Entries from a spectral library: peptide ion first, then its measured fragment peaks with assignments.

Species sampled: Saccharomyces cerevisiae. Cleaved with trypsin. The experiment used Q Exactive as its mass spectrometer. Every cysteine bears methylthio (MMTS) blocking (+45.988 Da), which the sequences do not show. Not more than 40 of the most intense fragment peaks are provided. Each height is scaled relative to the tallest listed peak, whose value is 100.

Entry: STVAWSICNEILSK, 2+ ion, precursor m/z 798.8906
m/z 120.080; y 54
m/z 129.102; y 18; id y1-H2O
m/z 136.075; y 14
m/z 147.112; y 35; id y1
m/z 159.091; y 23; id immonium W
m/z 161.091; y 10; id a2
m/z 171.076; y 19; id b2-H2O
m/z 183.149; y 11
m/z 189.086; y 17; id b2
m/z 211.144; y 11
m/z 234.144; y 20; id y2
m/z 270.144; y 100; id b3-H2O
m/z 288.154; y 56; id b3
m/z 347.229; y 19; id y3
m/z 357.247; y 81
m/z 359.190; y 48; id b4
m/z 393.092; y 12
m/z 428.285; y 38
m/z 460.311; y 17; id y4
m/z 506.172; y 13; id int ICNE
m/z 575.195; y 13
m/z 852.396; y 41; id y7
m/z 965.471; y 23; id y8
m/z 1052.509; y 89; id y9
m/z 1238.582; y 41; id y10
m/z 1309.627; y 17; id y11
Chance of being right: 99%

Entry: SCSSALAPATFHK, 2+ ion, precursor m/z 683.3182
m/z 102.055; y 11
m/z 110.072; y 12; id immonium H
m/z 120.081; y 33; id immonium F
m/z 129.102; y 22; id y1-H2O
m/z 130.087; y 11; id y1-NH3
m/z 136.075; y 13
m/z 143.117; y 16
m/z 147.113; y 12; id y1
m/z 159.113; y 27
m/z 161.038; y 12
m/z 171.113; y 11
m/z 173.128; y 100
m/z 187.107; y 12
m/z 201.123; y 18
m/z 204.134; y 16
m/z 209.041; y 23; id a2
m/z 223.107; y 16
m/z 228.098; y 18
m/z 233.164; y 17
m/z 237.036; y 21; id b2
m/z 244.092; y 11
m/z 266.160; y 10; id y2-H2O
m/z 284.172; y 23; id y2
m/z 288.202; y 10
m/z 319.163; y 9
m/z 446.115; y 12
m/z 532.292; y 7; id y4
m/z 554.271; y 13; id int PATFH
m/z 565.761; y 10
m/z 625.314; y 10
m/z 700.377; y 86; id y6
m/z 741.366; y 13
m/z 771.415; y 56; id y7
m/z 780.351; y 20
m/z 884.499; y 33; id y8
m/z 955.522; y 13
m/z 1104.465; y 25
m/z 1129.592; y 13; id y11
m/z 1130.529; y 15
m/z 1169.580; y 11
Chance of being right: 99%

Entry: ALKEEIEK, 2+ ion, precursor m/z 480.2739
m/z 70.066; y 8
m/z 84.045; y 4; id immonium E-H2O
m/z 84.081; y 53; id immonium K-NH3
m/z 86.097; y 67; id immonium L/I
m/z 102.055; y 10; id immonium E
m/z 110.071; y 7
m/z 120.081; y 12
m/z 129.102; y 100; id y1-H2O
m/z 130.086; y 21; id y1-NH3
m/z 136.075; y 4
m/z 147.113; y 36; id y1
m/z 157.133; y 81; id a2
m/z 173.127; y 6
m/z 175.119; y 4
m/z 185.128; y 13; id b2
m/z 240.134; y 9
m/z 242.185; y 5; id int LK
m/z 243.134; y 4; id int EI
m/z 258.145; y 13; id y2-H2O
m/z 276.155; y 9; id y2
m/z 325.116; y 5
m/z 357.154; y 6
m/z 372.177; y 5; id int EEI
m/z 379.699; y 15; id y6-NH3++
m/z 388.213; y 23; id y6++
m/z 389.239; y 10; id y3
m/z 415.651; y 11
m/z 442.266; y 5; id b4
m/z 444.755; y 13; id y7++
m/z 471.190; y 3
m/z 500.272; y 11; id y4-H2O
m/z 518.281; y 9; id y4
m/z 571.305; y 8; id b5
m/z 629.313; y 16; id y5-H2O
m/z 644.373; y 6
m/z 647.323; y 43; id y5
m/z 684.390; y 5; id b6
m/z 757.405; y 4; id y6-H2O
m/z 758.397; y 4; id y6-NH3
m/z 775.417; y 55; id y6
Chance of being right: 99%